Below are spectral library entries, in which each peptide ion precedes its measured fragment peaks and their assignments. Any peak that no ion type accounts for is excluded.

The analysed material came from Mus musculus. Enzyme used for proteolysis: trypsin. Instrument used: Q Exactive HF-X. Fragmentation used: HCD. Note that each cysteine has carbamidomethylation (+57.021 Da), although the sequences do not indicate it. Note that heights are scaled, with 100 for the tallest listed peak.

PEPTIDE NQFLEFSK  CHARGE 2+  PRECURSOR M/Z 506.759
	120.081 : 100% <immonium F>
	129.102 : 7% <y1-H2O>
	130.087 : 2% <y1-NH3>
	147.113 : 6% <y1>
	226.083 : 8% <b2-NH3>
	234.145 : 6% <y2>
	243.109 : 9% <b2>
	381.213 : 10% <y3>
	440.733 : 3% <y7-H2O^2>
	510.256 : 10% <y4>
	623.340 : 13% <y5>
	770.409 : 15% <y6>
	881.432 : 2% <y7-NH3>
Confidence: 99%

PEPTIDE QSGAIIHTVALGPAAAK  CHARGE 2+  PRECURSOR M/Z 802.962
	101.071 : 5% <a1>
	110.072 : 11% <immonium H>
	129.103 : 17% <y1-H2O>
	130.087 : 5% <y1-NH3>
	147.113 : 16% <y1>
	216.098 : 5% <b2>
	218.151 : 12% <y2>
	226.119 : 4% <internal-GPA>
	240.135 : 3% <internal-PAA>
	242.150 : 4% <internal-GAI>
	289.188 : 8% <y3>
	297.157 : 3% <internal-GPAA>
	326.146 : 5% <b4-H2O>
	327.129 : 7% <b4-NH3>
	329.182 : 5% <internal-SGAI>
	344.157 : 14% <b4>
	429.246 : 4% <a5>
	439.232 : 4% <b5-H2O>
	440.215 : 11% <b5-NH3>
	457.243 : 7% <b5>
	514.300 : 17% <y6>
	518.299 : 5% <y11^2>
	552.314 : 5% <b6-H2O>
	565.827 : 3% <b12-H2O^2>
	566.321 : 3% <b12-NH3^2>
	570.329 : 3% <b6>
	574.833 : 3% <b12^2>
	627.385 : 7% <y7>
	649.863 : 3% <b14-H2O^2>
	690.359 : 6% <b7-NH3>
	698.423 : 12% <y8>
	707.385 : 4% <b7>
	791.396 : 4% <b8-NH3>
	793.958 : 32% <precursor-H2O^2>
	794.448 : 100% <precursor-NH3^2>
	797.490 : 8% <y9>
	889.487 : 4% <b9-H2O>
	890.473 : 4% <b9-NH3>
	898.538 : 17% <y10>
	961.511 : 4% <b10-NH3>
	1035.584 : 39% <y11>
	1074.590 : 7% <b11-NH3>
	1091.627 : 3% <b11>
	1148.674 : 14% <y12>
Confidence: 99%

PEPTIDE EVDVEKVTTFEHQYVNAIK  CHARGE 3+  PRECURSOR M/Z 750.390
	101.072 : 11% <immonium Q>
	102.056 : 19% <a1>
	110.072 : 47% <immonium H>
	120.081 : 62% <immonium F>
	129.103 : 67% <y1-H2O>
	130.086 : 28% <y1-NH3>
	136.076 : 62% <immonium Y>
	147.113 : 66% <y1>
	201.124 : 83% <a2>
	211.107 : 20% <b2-H2O>
	229.119 : 25% <b2>
	260.197 : 23% <y2>
	326.134 : 28% <b3-H2O>
	344.146 : 30% <b3>
	443.215 : 11% <b4>
	445.276 : 11% <y4>
	486.769 : 27% <y8^2>
	707.400 : 32% <y6>
	707.835 : 11% <b12^2>
	725.867 : 15% <y12^2>
	744.386 : 100% <precursor-H2O^3>
	771.874 : 11% <b13^2>
	775.407 : 31% <y13^2>
	781.403 : 12% <b7-H2O>
	835.469 : 21% <y7>
	839.454 : 28% <y14^2>
	844.398 : 11% <b14-H2O^2>
	903.973 : 40% <y15^2>
	959.954 : 11% <b16^2>
	972.519 : 15% <y8>
	986.469 : 12% <b17-H2O^2>
	995.480 : 24% <b17^2>
	1002.494 : 11% <y17-NH3^2>
	1011.034 : 35% <y17^2>
Confidence: 99%

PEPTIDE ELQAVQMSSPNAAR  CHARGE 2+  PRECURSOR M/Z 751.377
	101.071 : 21% <immonium Q>
	175.119 : 41% <y1>
	215.139 : 13% <a2>
	225.123 : 9% <b2-H2O>
	246.156 : 5% <y2>
	299.171 : 7% <internal-QAV>
	353.182 : 43% <b3-H2O>
	371.193 : 24% <b3>
	424.219 : 29% <b4-H2O>
	442.230 : 30% <b4>
	523.292 : 8% <b5-H2O>
	528.291 : 20% <y5>
	541.304 : 11% <b5>
	615.321 : 21% <y6>
	621.309 : 6% <y12-H2O^2>
	621.803 : 5% <y12-NH3^2>
	702.355 : 49% <y7>
	833.393 : 42% <y8>
	943.445 : 5% <y9-H2O>
	944.425 : 10% <y9-NH3>
	961.452 : 100% <y9>
	1060.520 : 33% <y10>
	1131.563 : 31% <y11>
Confidence: 99%